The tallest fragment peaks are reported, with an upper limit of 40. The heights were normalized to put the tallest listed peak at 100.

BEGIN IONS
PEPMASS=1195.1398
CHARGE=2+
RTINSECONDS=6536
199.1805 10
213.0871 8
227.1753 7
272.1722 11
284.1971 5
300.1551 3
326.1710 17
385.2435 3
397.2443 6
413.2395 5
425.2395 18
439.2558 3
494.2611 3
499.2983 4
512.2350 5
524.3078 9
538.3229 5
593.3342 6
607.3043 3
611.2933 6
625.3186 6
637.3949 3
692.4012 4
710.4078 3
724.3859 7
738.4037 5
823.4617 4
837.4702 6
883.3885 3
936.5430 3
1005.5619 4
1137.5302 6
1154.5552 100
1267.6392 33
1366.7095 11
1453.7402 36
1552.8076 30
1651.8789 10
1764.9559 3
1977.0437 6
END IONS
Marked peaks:
272.1722	y2 +PR
499.2983	y4 +NI
1154.5552	y10
1267.6392	y11 +I
1366.7095	y12 +V
1453.7402	y13 +S
1552.8076	y14 +V
1651.8789	y15 +V
1764.9559	y16 +L
1977.0437	y18 +PD
227.1753	b2 +LI
284.1971	b3 +G
413.2395	b4 +E
625.3186	b6 +PD
738.4037	b7 +L
837.4702	b8 +V
936.5430	b9 +V
1137.5302	y10-NH3
607.3043	b6-H2O
1005.5619	b10-H2O
199.1805	a2
385.2435	a4
710.4078	a7
213.0871	int PD
300.1551	int IGE
326.1710	int PDL
397.2443	int SVIP
425.2395	int PDLV
524.3078	int PDLVV
Suggested sequence: LIGEPDLVVSVIPNNSNENIPR
Reliability: 99%
Not ruled out: none
Formula: C104H173N29O35
Monoisotopic mass: 2388.2649 Da
Matched intensity: 89%
Bonds covered: 12 of 21
From protein: RecQ-mediated genome instability protein 1 (RMI1, Q9H9A7)
Organism: Homo sapiens
Measured neutral mass: 2388.265 Da
Residues whose order the peaks leave open: P5-D6, P13-E18, N19-I20, P21-R22

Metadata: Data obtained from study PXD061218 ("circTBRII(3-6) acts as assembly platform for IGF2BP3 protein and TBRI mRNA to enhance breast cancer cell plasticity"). The sample analysed here came from Homo sapiens. Sample conditions: strain: MDA-MB-231; material: cell lysate; extract: RNA pull-down with biotinylated antisense probe, on-bead tryptic digest. Enzymatic digestion was performed using trypsin. Mass spectrometer: Orbitrap Exploris 480. Fragmentation method: HCD.